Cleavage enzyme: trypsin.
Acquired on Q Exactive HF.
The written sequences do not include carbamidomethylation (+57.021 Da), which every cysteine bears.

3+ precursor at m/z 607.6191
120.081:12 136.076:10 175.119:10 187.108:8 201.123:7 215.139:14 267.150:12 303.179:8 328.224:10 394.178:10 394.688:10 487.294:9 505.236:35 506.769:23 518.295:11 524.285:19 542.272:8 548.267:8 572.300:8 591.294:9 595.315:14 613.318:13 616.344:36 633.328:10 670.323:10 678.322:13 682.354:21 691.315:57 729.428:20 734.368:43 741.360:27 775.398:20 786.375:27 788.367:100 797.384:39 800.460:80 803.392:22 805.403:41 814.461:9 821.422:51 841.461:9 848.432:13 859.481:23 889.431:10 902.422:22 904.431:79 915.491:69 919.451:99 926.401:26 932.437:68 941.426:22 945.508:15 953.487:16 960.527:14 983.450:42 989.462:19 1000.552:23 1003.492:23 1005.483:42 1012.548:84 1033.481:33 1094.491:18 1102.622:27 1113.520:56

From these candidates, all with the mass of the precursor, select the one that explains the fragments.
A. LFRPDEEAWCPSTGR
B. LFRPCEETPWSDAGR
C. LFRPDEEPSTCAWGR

Option: B; peptide: LFRPCEETPWSDAGR. The number of matched b and y ions is 1 for A, 10 for B and 1 for C.

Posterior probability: 0.99
What each peak is: 120.081: imm F; 175.119: y1; 303.179: y3; 394.688: y7++; 505.236: y5; 691.315: y6; 775.398: a6; 786.375: b6-NH3; 788.367: y7; 803.392: b6; 889.431: y8; 932.437: b7; 1005.483: a8; 1033.481: b8; 1113.520: b9-NH3